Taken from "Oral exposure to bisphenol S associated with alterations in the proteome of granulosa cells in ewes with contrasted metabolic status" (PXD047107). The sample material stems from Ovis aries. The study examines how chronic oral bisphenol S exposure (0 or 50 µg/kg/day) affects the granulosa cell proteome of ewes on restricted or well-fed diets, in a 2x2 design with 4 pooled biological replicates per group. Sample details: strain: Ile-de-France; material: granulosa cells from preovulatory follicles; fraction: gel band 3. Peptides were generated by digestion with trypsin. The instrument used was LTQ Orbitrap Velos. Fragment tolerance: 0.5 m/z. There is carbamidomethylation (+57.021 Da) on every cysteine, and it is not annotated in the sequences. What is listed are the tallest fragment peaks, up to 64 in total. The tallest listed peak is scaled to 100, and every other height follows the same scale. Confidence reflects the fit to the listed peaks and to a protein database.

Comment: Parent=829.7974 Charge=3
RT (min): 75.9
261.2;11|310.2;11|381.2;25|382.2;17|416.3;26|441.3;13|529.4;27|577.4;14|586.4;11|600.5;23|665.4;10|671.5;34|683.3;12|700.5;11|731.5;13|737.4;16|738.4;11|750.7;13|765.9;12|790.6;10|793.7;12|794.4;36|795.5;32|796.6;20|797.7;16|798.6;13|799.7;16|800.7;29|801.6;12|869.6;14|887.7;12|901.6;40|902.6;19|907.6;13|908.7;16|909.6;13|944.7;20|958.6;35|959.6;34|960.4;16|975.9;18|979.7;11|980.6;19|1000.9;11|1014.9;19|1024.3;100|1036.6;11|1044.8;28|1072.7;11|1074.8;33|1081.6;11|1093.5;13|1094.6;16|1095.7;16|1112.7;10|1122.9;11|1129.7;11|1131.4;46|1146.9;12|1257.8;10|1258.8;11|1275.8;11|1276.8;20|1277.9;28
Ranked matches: {"ILLTPPDHLEKTDITEAALGALR": 0.99}
Formula: C111H187N29O35; Mass error: -1.6 ppm; Matched intensity: 46%; Backbone bonds with an ion: 13 of 22; Order taken from the database: P6-H8, L9-K11, T12-D13, G20-R23
Ions assigned:
| m/z | ion |
|---|---|
| 416.3 | y4 |
| 529.4 | y5 |
| 600.5 | y6 |
| 671.5 | y7 |
| 800.7 | y8 |
| 901.6 | y9 |
| 975.9 | y18^2+ |
| 1024.3 | y19^2+ |
| 1074.8 | y20^2+ |
| 1131.4 | y21^2+ |
| 441.3 | b4 |
| 887.7 | b8 |
| 1257.8 | b11 |
| 737.4 | b13^2+ |
| 794.4 | b14^2+ |
| 944.7 | b17^2+ |
| 1036.6 | b19^2+ |
| 869.6 | y16^2+ or b8-H2O |
| 1112.7 | y11-NH3 or b10-NH3 |
| 1129.7 | y11 or b10 |
| 801.6 | y8 M+1 |
| 902.6 | y9 M+1 |